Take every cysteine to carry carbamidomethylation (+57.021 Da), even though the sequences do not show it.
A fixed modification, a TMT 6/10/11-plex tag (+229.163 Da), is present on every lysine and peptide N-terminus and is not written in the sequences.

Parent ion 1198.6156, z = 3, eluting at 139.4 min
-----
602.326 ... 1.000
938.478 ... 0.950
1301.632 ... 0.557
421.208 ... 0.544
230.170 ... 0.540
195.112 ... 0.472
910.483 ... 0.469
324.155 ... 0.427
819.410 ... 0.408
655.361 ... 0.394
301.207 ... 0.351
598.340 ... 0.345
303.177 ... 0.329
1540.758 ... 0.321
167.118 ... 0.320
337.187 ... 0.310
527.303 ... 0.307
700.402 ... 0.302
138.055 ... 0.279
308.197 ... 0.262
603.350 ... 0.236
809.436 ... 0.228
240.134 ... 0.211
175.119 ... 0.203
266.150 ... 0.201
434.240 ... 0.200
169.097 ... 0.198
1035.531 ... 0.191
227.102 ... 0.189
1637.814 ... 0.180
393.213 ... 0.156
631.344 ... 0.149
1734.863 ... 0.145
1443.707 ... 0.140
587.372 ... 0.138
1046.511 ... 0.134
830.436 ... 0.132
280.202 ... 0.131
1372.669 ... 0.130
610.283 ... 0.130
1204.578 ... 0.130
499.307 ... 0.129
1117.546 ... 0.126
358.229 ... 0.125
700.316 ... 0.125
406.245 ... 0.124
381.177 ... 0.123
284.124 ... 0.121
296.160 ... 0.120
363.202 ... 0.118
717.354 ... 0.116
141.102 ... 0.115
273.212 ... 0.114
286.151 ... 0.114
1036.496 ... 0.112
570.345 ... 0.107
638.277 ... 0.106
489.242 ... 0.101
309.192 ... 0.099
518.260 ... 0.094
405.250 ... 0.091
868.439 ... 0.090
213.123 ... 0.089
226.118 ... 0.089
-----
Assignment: APEAGPGEPPPEPPLPPPPPAAPSASELDLGEQR
Chance of being right: 99%
Modifications: only the fixed ones; Chemical formula: C158[13C]4H250N39[15N]O52; Error: -0.1 ppm; Intensity explained: 84%; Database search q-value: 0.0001
Peak labels:
| m/z | ion |
|---|---|
| 141.102 | int. PA-CO |
| 167.118 | int. PP-CO |
| 169.097 | int. PA |
| 175.119 | y1 |
| 195.112 | int. PP |
| 226.118 | int. AGP |
| 227.102 | int. PE |
| 230.170 | whole tag |
| 240.134 | int. PAA |
| 266.150 | int. PPA |
| 273.212 | a1 |
| 284.124 | int. PGE |
| 286.151 | y2-NH3 |
| 301.207 | b1 |
| 303.177 | y2 |
| 308.197 | int. PPL |
| 324.155 | int. EPP |
| 337.187 | int. PPAA |
| 363.202 | int. PPPA |
| 381.177 | int. PGEP |
| 405.250 | int. PPLP |
| 421.208 | int. EPPP |
| 434.240 | int. PPPAA |
| 489.242 | y4 |
| 499.307 | a3 |
| 518.260 | int. PPPEP |
| 527.303 | b3 |
| 570.345 | a4 |
| 598.340 | b4 |
| 602.326 | y5 |
| 631.344 | int. PPEPPL |
| 655.361 | b5 |
| 717.354 | y6 |
| 809.436 | b7 |
| 819.410 | y16 2+ |
| 830.436 | y7 |
| 910.483 | a8 |
| 938.478 | b8 |
| 1035.531 | b9 |
| 1046.511 | y9 |
| 1117.546 | y10 |
| 1204.578 | y11 |
| 1301.632 | y12 |
| 1372.669 | y13 |
| 1443.707 | y14 |
| 1540.758 | y15 |
| 1637.814 | y16 |
| 1734.863 | y17 |

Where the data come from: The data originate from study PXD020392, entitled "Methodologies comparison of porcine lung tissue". The sample under study is from Sus scrofa domesticus. Sample conditions: material: lung tissue; tmt mix: control and hydrogen sulfide inhalation lung samples; fraction: fraction 4. Enzyme: trypsin. Measured on Orbitrap Fusion Lumos (HCD).